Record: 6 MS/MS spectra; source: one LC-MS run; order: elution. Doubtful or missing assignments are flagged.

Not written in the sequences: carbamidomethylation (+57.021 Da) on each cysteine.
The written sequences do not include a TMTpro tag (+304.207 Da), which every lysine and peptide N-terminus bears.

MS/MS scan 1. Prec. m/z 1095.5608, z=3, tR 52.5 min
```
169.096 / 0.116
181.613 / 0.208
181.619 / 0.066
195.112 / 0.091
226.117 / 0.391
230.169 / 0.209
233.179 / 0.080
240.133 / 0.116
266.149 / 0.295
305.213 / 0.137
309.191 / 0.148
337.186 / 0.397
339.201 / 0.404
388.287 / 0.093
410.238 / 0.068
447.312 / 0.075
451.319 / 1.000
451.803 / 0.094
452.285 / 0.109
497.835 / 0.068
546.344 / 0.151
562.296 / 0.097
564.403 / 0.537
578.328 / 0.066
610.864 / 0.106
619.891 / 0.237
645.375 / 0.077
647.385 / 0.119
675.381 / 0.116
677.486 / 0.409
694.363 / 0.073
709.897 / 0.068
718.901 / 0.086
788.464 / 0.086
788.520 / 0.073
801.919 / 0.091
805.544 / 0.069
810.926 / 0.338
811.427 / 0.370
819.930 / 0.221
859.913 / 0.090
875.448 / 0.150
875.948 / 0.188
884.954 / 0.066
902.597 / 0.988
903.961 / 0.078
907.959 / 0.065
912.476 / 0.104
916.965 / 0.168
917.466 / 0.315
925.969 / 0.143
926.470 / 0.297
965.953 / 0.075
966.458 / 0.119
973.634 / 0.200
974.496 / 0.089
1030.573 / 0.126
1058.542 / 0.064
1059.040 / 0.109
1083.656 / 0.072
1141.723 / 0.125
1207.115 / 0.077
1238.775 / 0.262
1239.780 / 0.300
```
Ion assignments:
m/z 169.10: PA internal
m/z 195.11: PP internal
m/z 226.12: PQ internal
m/z 240.13: PAA internal
m/z 266.15: PPA internal
m/z 305.21: whole tag
m/z 337.19: PPAA internal
m/z 339.20: PQL internal
m/z 410.24: APQL internal
m/z 447.31: b2++
m/z 451.32: y1
m/z 451.80: y5++
m/z 452.29: PQLI internal
m/z 546.34: b4-H3PO4++
m/z 562.30: PPAAPQ internal
m/z 564.40: y2
m/z 578.33: PAAPQL internal
m/z 610.86: b5-H3PO4++
m/z 619.89: y9++
m/z 677.49: y3
m/z 694.36: b6-H2O++
m/z 718.90: b7-H3PO4++
m/z 788.52: y4-NH3
m/z 805.54: y4
m/z 819.93: b9-H3PO4++
m/z 859.91: b9-H2O++
m/z 875.95: y13++
m/z 902.60: y5
m/z 973.63: y6
m/z 1141.72: y8
m/z 1238.78: y9
m/z 1239.78: y9 isotope
Interpretation: KRES[Phospho]ESESDET[Phospho]PPAAPQLIK [55%]; or KRES[Phospho]ES[Phospho]ESDETPPAAPQLIK [20%]; or KRES[Phospho]ESES[Phospho]DETPPAAPQLIK [20%]

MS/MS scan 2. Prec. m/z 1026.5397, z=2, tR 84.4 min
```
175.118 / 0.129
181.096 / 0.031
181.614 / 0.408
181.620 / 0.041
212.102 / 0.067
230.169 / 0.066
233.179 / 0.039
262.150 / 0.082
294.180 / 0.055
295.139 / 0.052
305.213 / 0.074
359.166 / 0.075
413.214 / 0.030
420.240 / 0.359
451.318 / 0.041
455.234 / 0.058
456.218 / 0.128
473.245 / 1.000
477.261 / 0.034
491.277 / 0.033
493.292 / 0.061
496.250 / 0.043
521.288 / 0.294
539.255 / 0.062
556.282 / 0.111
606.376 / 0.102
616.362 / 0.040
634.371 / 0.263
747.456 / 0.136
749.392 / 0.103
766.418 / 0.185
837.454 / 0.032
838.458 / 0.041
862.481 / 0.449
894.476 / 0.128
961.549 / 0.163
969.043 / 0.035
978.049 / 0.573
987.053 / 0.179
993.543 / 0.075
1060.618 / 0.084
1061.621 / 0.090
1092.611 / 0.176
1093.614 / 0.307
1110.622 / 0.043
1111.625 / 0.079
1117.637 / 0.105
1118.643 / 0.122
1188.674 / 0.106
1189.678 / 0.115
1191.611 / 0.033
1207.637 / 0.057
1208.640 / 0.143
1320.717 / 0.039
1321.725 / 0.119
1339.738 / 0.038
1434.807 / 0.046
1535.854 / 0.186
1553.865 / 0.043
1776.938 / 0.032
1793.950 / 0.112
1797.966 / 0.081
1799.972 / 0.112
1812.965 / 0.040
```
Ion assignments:
m/z 175.12: y1
m/z 212.10: PN internal
m/z 262.15: y2
m/z 305.21: whole tag
m/z 359.17: y3-NH3
m/z 420.24: b1
m/z 455.23: y4-H2O
m/z 456.22: y4-NH3
m/z 473.25: y4
m/z 493.29: a2
m/z 521.29: b2
m/z 556.28: y5-H3PO4
m/z 606.38: a3
m/z 616.36: b3-H2O
m/z 634.37: b3
m/z 747.46: b4
m/z 766.42: y7-H3PO4
m/z 837.45: y8-H3PO4
m/z 862.48: b5
m/z 894.48: y9-H3PO4
m/z 961.55: b6
m/z 993.54: y10-H3PO4
m/z 1060.62: b7
m/z 1061.62: b7 isotope
m/z 1092.61: y11-H3PO4
m/z 1117.64: b8
m/z 1118.64: b8 isotope
m/z 1188.67: b9
m/z 1189.68: b9 isotope
m/z 1207.64: y12-H3PO4
m/z 1320.72: y13-H3PO4
Interpretation: DTIIDVVGAPLT[Phospho]PNSR [99%]

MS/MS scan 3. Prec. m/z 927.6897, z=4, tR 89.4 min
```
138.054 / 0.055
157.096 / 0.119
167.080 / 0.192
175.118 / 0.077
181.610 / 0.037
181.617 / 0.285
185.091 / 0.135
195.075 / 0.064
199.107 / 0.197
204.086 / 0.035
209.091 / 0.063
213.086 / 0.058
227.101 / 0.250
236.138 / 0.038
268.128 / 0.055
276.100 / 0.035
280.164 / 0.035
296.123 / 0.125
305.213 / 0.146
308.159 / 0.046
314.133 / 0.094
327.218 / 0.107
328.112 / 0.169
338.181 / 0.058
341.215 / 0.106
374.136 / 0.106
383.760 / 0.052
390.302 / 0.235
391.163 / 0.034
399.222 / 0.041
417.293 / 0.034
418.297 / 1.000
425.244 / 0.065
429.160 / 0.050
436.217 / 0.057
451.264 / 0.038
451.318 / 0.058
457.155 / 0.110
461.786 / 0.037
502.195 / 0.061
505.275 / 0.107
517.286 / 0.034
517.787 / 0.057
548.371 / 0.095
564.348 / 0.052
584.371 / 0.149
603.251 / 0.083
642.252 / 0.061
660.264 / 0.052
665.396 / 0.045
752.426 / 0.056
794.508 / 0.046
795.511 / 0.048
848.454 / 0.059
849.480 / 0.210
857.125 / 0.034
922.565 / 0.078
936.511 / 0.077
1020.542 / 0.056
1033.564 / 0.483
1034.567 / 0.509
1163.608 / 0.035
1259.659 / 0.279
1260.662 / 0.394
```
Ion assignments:
m/z 175.12: y1
m/z 296.12: TPD-H2O internal
m/z 305.21: whole tag
m/z 314.13: TPD internal
m/z 328.11: PDD internal
m/z 338.18: y2
m/z 374.14: PEM[Oxidation] internal
m/z 390.30: a1
m/z 399.22: PSTL internal
m/z 418.30: b1
m/z 425.24: y7++
m/z 429.16: TPDD internal
m/z 451.26: y3
m/z 457.16: PDDE internal
m/z 502.20: QPEM[Oxidation] internal
m/z 517.29: y9++
m/z 564.35: y4
m/z 584.37: b3-H3PO4
m/z 603.25: PS[Phospho]PLQ internal
m/z 660.26: PEM[Oxidation]QGT internal
m/z 665.40: y5
m/z 752.43: y6
m/z 794.51: b5-H3PO4
m/z 795.51: b5-H3PO4 isotope
m/z 849.48: y7
m/z 922.57: b6-H3PO4
m/z 936.51: y8
m/z 1020.54: b6
m/z 1033.56: y9
m/z 1034.57: y9 isotope
m/z 1259.66: y11
m/z 1260.66: y11 isotope
Interpretation: IPS[Phospho]PLQPEM[Oxidation]QGTPDDEPSEPEPSPSTLIYR [90%]

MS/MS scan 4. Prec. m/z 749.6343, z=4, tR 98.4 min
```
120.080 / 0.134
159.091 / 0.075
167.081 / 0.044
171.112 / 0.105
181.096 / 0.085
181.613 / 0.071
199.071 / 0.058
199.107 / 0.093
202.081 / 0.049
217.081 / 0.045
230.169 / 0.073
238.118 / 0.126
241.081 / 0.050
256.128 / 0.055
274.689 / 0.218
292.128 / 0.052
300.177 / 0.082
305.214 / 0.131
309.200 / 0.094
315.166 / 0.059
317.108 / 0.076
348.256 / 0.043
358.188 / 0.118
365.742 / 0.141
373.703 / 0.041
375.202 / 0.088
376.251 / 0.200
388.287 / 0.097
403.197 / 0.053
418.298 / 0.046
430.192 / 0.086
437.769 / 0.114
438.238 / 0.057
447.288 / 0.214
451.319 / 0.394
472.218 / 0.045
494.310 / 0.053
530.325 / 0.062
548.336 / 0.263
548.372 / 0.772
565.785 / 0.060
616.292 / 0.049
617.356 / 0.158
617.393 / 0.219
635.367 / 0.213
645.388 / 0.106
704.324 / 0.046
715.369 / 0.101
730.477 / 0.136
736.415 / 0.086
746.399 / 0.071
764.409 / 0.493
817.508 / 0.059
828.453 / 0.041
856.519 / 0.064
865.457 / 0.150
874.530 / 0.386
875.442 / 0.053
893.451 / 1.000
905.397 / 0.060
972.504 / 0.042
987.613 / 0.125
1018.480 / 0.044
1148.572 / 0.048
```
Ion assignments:
m/z 120.08: immonium F
m/z 171.11: LG internal
m/z 181.10: PT-H2O internal
m/z 199.07: SE-H2O internal
m/z 199.11: PT internal
m/z 202.08: SN internal
m/z 217.08: SE internal
m/z 238.12: PTG-H2O internal
m/z 256.13: PTG internal
m/z 274.69: y2++
m/z 292.13: GFS internal
m/z 305.21: whole tag
m/z 309.20: y3-H3PO4++
m/z 315.17: SNL internal
m/z 317.11: DSN internal
m/z 348.26: a1
m/z 358.19: y3++
m/z 365.74: y4-H3PO4++
m/z 376.25: b1
m/z 403.20: PTGF internal
m/z 430.19: DSNL internal
m/z 437.77: y6-H3PO4++
m/z 447.29: b2
m/z 451.32: y1
m/z 494.31: y7-H3PO4++
m/z 530.33: b3-H2O
m/z 548.34: b3
m/z 548.37: y2
m/z 617.36: b4-H2O
m/z 617.39: y3-H3PO4
m/z 635.37: b4
m/z 715.37: y3
m/z 730.48: y4-H3PO4
m/z 736.42: a5
m/z 746.40: b5-H2O
m/z 764.41: b5
m/z 817.51: y5-H3PO4
m/z 828.45: y4
m/z 865.46: a6
m/z 874.53: y6-H3PO4
m/z 875.44: b6-H2O
m/z 893.45: b6
m/z 972.50: y6
m/z 987.61: y7-H3PO4
m/z 1148.57: b9
Interpretation: AATSEEPTGFSVDSNLLGSLS[Phospho]PK [99%]

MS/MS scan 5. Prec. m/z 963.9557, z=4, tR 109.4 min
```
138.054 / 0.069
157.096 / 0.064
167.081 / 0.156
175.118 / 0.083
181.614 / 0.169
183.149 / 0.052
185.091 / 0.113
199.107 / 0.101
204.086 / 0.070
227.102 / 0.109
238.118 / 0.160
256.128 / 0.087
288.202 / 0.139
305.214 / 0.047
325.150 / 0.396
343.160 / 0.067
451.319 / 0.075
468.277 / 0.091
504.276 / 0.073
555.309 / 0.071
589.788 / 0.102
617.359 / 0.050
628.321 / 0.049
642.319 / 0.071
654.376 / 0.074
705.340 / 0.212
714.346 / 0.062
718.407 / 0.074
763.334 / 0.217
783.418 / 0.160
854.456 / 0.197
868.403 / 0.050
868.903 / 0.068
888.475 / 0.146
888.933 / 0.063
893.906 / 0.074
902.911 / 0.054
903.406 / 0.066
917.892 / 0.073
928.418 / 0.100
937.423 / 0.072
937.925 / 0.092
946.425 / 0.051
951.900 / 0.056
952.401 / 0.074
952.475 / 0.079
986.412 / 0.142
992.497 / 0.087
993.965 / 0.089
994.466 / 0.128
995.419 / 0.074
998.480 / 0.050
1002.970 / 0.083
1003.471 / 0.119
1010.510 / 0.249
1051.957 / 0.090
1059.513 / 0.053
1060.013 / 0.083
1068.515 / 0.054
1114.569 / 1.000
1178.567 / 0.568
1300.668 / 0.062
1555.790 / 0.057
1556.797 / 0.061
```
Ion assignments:
m/z 175.12: y1
m/z 238.12: PSA-H2O internal
m/z 256.13: PSA internal
m/z 288.20: y2
m/z 305.21: whole tag
m/z 343.16: PSAS internal
m/z 468.28: b1
m/z 504.28: y4
m/z 555.31: b2
m/z 589.79: y10++
m/z 617.36: y5
m/z 654.38: b3
m/z 718.41: y6
m/z 763.33: b12-H3PO4++
m/z 783.42: b4
m/z 854.46: b5
m/z 868.40: b14-H3PO4++
m/z 868.90: b14-H3PO4++ isotope
m/z 888.48: y8-CH4SO
m/z 951.90: b15-H2O++
m/z 952.40: b15-H2O++ isotope
m/z 952.48: y8
m/z 995.42: b16-H2O++
m/z 1010.51: y19++
m/z 1051.96: b17-H2O++
m/z 1068.52: b18-H3PO4++
m/z 1114.57: y10-CH4SO
m/z 1178.57: y10
m/z 1300.67: y12-CH4SO
m/z 1555.79: y15-CH4SO
m/z 1556.80: y15-CH4SO isotope
Interpretation: YSVEASS[Phospho]PGHGS[Phospho]PLSSLLPSASVPESM[Oxidation]TISELR [60%]; or YSVEAS[Phospho]SPGHGS[Phospho]PLSSLLPSASVPESM[Oxidation]TISELR [10%]; or YSVEAS[Phospho]S[Phospho]PGHGSPLSSLLPSASVPESM[Oxidation]TISELR [10%]

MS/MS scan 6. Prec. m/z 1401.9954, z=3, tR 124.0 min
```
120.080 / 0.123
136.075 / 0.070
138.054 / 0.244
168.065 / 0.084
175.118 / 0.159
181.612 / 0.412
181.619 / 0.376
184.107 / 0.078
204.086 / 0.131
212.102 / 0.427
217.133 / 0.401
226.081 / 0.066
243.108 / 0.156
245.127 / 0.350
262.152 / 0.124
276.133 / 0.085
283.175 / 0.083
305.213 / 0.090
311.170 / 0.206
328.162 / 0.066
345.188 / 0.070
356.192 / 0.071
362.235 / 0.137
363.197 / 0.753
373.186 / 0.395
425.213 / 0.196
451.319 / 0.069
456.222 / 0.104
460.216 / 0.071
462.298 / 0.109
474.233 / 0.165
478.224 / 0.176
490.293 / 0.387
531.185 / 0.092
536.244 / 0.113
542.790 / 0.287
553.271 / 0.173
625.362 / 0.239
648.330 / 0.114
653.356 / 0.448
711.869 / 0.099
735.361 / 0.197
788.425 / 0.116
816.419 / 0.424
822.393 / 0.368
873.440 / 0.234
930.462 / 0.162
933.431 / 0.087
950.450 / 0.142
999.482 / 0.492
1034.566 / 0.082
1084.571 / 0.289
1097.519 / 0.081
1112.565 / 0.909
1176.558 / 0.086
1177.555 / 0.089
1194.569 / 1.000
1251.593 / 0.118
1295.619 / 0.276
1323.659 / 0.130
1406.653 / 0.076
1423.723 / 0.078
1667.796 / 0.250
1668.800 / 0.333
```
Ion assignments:
m/z 120.08: immonium F
m/z 136.08: immonium Y
m/z 175.12: y1
m/z 184.11: PN-CO internal
m/z 212.10: PN internal
m/z 217.13: PF-CO internal
m/z 243.11: NQ internal
m/z 245.13: PF internal
m/z 262.15: y2
m/z 276.13: FQ internal
m/z 305.21: whole tag
m/z 311.17: PNV internal
m/z 328.16: NVN internal
m/z 345.19: y3-H2O
m/z 356.19: NQI internal
m/z 362.24: b1
m/z 363.20: y3
m/z 373.19: PFQ internal
m/z 425.21: PNVN internal
m/z 456.22: NVNQ internal
m/z 460.22: y4-H2O
m/z 462.30: a2
m/z 474.23: PFQT internal
m/z 478.22: y4
m/z 490.29: b2
m/z 553.27: PNVNQ internal
m/z 625.36: a3
m/z 648.33: y6
m/z 653.36: b3
m/z 735.36: y7
m/z 788.43: a4
m/z 816.42: b4
m/z 822.39: y8
m/z 873.44: b5
m/z 930.46: b6
m/z 933.43: y9-NH3
m/z 950.45: y9
m/z 999.48: b7-H3PO4
m/z 1097.52: y10
m/z 1112.57: b8-H3PO4
m/z 1176.56: y11-H2O
m/z 1177.56: y11-NH3
m/z 1194.57: y11
m/z 1295.62: y12
m/z 1323.66: b10-H3PO4
m/z 1406.65: y13-NH3
m/z 1667.80: y15
m/z 1668.80: y15 isotope
Interpretation: GQYYGGS[Phospho]LPNVNQIGSGTMDLPFQTPFQSSGLDTSR [99%]

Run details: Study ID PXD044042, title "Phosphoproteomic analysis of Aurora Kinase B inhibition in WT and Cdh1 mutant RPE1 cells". Sample origin: Homo sapiens. Enzyme: trypsin. Tandem mass spectra were obtained on Orbitrap Eclipse by means of HCD fragmentation.